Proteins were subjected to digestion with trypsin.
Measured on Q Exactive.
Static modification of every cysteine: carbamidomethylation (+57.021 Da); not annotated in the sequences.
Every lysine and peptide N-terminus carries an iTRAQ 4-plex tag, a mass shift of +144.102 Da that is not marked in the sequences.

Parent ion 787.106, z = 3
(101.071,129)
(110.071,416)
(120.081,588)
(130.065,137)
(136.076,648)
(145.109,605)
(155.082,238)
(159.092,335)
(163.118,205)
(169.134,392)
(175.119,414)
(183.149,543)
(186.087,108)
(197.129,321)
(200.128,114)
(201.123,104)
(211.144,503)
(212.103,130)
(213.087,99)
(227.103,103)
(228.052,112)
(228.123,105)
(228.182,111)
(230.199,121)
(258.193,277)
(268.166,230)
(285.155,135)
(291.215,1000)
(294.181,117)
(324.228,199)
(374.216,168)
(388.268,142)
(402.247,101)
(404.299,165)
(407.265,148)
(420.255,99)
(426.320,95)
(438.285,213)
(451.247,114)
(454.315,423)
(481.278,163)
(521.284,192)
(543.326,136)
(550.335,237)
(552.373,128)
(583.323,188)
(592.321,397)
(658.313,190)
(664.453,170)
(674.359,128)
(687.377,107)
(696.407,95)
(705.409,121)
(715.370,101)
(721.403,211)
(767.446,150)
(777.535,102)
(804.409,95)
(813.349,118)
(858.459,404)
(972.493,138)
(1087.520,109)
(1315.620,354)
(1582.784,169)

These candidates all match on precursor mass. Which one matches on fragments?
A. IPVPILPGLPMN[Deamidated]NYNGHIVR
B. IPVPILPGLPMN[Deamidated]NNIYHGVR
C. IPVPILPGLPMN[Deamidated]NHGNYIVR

Best fit: C
Tally of matched b and y ions: 11 for A, 11 for B and 13 for C.

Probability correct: 85%
Other candidates: IPVPILPGLPMNN[Deamidated]HGNYIVR | 10%
Peak labels for the leading candidate:
110.071,imm(H)
136.076,imm(Y)
145.109,tag ion
175.119,y1
230.199,a1
258.193,b1
268.166,int(LPG)
294.181,int(PVP)
324.228,int(PIL)
407.265,int(PVPI)
426.320,a3
454.315,b3
550.335,y4
658.313,y11(2+)
664.453,b5
721.403,y6
777.535,b6
858.459,y7
972.493,y8
1087.520,y9
1315.620,y11
1582.784,y14